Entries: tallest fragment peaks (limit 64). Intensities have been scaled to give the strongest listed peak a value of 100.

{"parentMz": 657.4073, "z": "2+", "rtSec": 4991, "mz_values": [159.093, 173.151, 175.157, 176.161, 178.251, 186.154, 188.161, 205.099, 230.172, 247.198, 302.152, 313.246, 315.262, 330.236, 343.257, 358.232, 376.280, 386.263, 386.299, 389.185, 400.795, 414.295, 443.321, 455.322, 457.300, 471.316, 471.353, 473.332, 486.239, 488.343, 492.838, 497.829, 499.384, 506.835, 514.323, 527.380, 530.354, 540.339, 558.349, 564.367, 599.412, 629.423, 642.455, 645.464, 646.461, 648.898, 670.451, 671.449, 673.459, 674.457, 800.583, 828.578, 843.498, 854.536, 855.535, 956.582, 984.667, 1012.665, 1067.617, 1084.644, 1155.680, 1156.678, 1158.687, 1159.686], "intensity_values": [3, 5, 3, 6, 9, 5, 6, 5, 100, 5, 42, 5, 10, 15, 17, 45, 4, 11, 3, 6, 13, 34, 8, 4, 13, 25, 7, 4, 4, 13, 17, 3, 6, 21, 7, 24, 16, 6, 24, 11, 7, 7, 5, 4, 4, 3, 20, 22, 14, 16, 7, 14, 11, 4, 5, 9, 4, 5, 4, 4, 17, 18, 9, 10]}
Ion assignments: intact tag 230.172, b1+ 358.232, y2+ 302.152, b2+ 471.316, b5++ 506.835, a1+ 330.236, b3+ 828.578, y5+ 843.498, y6+ 956.582, a2+ 443.321, a3+ 800.583, y3+ 389.185, b5+ 1012.665, y1+ 205.099, a5+ 984.667, y4+ 486.239, b5-H2O++ 497.829, precursor-NH3++ 648.898, imm(W) 159.093
Best match: (tmt)-QLK(tmt)PSPW - very strong
Mods: a TMT 6/10/11-plex tag on the N-terminus and a TMT 6/10/11-plex tag on K3; Matched intensity: 42%; Bond coverage: 6 of 6; Observed mass: 1312.800 Da; Specificity: one end was not made by the enzyme; Order not shown by the fragments: none

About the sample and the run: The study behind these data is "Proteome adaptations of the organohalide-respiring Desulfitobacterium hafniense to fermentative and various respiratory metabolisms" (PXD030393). The sample was prepared from Desulfitobacterium hafniense DCB-2. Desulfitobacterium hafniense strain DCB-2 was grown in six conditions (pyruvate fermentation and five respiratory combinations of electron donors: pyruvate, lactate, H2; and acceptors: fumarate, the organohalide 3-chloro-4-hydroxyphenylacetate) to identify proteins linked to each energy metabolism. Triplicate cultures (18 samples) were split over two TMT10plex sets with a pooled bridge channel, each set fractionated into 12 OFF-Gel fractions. Proteolysis was carried out with trypsin. Acquisition details: instrument Orbitrap Fusion Lumos, fragmentation HCD.